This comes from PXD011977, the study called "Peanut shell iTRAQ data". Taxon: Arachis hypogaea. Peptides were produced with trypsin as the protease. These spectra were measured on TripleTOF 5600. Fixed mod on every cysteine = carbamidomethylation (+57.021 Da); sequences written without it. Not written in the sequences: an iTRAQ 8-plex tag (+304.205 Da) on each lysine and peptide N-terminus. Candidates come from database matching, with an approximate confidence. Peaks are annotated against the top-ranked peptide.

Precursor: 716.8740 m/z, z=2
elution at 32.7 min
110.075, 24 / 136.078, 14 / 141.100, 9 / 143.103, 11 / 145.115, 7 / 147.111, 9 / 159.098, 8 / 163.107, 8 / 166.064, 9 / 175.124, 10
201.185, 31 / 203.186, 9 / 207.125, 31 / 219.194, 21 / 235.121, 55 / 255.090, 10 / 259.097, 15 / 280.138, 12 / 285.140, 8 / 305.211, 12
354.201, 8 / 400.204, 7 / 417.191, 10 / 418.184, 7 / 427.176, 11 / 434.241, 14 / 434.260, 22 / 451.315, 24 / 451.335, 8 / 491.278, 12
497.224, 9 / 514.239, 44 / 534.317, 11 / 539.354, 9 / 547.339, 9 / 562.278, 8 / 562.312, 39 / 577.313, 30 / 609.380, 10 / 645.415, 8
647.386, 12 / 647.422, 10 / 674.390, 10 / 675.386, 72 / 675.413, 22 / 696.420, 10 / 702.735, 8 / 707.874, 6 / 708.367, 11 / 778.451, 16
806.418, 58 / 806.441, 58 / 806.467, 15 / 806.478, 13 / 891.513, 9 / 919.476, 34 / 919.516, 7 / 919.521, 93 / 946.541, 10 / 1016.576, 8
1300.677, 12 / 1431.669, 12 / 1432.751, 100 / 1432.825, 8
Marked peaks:
whole tag 305.211
y3 417.191
b1 434.260
b2 491.278
y4 514.239
a3 534.317
b3 562.312
b8(2+) 577.313
b4 675.386
p-H2O(2+) 707.874
p-NH3(2+) 708.367
b5 806.441
b6 919.521
b7 1016.576
b9 1300.677
p 1432.751
Candidate: EGALMLPHFN [99%]
Molecular formula: C58[13C]7H101N16[15N]O17S | Backbone bonds with an ion: 9 of 9 | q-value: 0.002 | Precursor neutral mass: 1431.733 Da | Peptide ends: one end was not made by the enzyme